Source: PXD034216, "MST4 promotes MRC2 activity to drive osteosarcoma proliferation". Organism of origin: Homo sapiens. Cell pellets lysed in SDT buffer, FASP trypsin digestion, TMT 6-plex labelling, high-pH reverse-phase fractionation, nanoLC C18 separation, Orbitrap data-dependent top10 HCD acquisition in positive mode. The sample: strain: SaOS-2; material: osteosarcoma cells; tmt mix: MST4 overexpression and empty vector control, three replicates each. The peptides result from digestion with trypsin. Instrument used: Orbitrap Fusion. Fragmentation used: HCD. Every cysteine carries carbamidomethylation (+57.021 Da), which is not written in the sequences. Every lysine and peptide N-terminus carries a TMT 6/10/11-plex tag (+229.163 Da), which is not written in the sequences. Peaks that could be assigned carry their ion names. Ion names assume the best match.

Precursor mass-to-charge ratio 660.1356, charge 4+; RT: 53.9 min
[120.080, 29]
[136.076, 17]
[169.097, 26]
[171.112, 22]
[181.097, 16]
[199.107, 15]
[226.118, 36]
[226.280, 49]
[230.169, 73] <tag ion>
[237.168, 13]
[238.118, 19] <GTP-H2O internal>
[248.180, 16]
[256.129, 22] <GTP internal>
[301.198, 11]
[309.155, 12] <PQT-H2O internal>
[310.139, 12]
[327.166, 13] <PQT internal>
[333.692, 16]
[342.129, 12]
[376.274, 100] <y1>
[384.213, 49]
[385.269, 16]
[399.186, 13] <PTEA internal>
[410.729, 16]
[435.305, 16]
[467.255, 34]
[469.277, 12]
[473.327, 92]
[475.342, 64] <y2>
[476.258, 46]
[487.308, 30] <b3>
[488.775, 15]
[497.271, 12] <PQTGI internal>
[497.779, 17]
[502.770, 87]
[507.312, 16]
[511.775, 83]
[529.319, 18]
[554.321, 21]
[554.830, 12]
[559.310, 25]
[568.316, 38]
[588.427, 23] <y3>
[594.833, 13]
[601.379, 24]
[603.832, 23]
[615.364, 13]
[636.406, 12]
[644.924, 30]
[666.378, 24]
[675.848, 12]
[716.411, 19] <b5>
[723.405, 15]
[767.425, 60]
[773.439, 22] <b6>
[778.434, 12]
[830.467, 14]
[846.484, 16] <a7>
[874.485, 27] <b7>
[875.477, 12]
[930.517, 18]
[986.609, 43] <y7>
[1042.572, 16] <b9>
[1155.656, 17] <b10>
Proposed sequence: GSITQGTPALPQTGIPTEALVK
Confidence: very likely
Alternative assignments: n/a
Elemental formula: C112[13C]8H203N27[15N]2O36 | Monoisotopic mass: 2636.5155 Da | Error: -0.8 ppm | Bond coverage: 10 of 21 | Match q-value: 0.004 | From protein: Nuclear receptor corepressor 1 (NCOR1, O75376) | Protein's organism: Homo sapiens | Measured neutral mass: 2636.513 Da | Stretches of unproven order: G1-I3, T4-Q5, P8-A9, P11-I15, P16-A19